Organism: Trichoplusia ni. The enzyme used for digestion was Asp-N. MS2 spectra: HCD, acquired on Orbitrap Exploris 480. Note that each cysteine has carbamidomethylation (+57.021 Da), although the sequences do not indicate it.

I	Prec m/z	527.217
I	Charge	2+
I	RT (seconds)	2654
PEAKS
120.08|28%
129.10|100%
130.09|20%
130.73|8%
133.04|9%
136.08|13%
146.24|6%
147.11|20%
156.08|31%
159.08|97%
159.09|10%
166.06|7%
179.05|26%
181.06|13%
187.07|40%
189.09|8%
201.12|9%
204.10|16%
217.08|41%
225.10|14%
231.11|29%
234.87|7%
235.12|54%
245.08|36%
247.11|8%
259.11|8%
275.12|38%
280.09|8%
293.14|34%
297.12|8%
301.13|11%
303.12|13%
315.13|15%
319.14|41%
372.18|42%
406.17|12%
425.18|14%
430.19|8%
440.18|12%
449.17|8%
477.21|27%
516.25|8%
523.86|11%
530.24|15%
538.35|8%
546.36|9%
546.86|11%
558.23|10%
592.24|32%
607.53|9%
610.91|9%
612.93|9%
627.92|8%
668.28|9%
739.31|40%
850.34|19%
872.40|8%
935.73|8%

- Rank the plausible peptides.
  DAQFDASHY, very strong

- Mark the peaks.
  159.08,a2
319.14,y2
187.07,b2
739.31,y6
592.24,y5
120.08,Imm-F
477.21,y4
850.34,y7-17
315.13,b3
425.18,y7-18^2
136.08,Imm-Y
406.17,y3
301.13,y2-18
297.12,b3-18

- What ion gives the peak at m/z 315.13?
  The ion b3 gives the peak at m/z 315.13; it corresponds to the first 3 residues (DAQ), charge 1+.

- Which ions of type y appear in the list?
  y2, y3, y4, y5 and y6.

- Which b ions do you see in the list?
  b2 and b3.

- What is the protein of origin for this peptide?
  Probable histone-binding protein Caf1 (LOC113509042, A0A7E5X604), residues 92 to 100.